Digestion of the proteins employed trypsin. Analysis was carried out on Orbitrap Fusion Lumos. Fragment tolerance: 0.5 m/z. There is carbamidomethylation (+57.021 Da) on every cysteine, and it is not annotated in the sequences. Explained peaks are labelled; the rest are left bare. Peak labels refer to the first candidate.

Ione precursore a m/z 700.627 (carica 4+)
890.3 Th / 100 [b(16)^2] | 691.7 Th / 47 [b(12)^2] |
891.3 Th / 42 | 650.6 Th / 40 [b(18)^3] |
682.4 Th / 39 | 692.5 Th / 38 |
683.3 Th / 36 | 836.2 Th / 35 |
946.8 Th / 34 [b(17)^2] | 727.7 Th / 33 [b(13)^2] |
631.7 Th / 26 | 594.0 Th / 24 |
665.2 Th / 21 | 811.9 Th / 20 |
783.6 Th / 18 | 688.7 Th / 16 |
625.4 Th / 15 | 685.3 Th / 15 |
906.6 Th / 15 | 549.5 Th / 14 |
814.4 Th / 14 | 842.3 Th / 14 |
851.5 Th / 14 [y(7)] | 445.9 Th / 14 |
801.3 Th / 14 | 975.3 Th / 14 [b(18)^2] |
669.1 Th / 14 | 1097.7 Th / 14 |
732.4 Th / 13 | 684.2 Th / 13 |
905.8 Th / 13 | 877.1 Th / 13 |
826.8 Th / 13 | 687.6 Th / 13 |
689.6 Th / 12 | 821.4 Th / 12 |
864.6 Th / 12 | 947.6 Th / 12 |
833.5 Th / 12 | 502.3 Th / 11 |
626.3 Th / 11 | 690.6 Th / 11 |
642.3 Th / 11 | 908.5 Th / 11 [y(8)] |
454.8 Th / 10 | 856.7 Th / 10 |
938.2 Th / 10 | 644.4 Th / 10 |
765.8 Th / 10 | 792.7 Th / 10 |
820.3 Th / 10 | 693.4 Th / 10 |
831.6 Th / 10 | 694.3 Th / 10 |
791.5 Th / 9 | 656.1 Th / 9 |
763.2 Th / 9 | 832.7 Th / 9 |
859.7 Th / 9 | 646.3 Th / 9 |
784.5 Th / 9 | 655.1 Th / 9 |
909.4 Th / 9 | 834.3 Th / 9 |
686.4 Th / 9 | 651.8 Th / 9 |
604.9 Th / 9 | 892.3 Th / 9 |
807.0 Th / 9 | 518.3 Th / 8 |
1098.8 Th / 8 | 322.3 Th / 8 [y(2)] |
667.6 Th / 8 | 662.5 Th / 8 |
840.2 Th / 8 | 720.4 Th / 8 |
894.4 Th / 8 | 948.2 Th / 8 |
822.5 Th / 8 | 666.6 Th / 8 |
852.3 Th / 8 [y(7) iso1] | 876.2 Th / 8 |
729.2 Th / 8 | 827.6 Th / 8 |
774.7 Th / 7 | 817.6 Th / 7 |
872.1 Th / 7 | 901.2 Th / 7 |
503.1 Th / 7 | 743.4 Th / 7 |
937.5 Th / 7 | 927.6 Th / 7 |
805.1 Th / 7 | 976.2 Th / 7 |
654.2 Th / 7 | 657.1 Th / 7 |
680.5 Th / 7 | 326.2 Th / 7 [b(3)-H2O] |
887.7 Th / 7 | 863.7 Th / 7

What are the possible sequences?
TNKPSRLPFLDIAPLDIGGTNQEFR
How sure: almost certain

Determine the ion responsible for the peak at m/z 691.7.
m/z 691.7 is labelled b(12)^2, which refers to the first 12 residues (TNKPSRLPFLDI), charge 2+.

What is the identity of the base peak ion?
m/z 890.3 = b(16)^2; the first 16 residues (TNKPSRLPFLDIAPLD), charge 2+.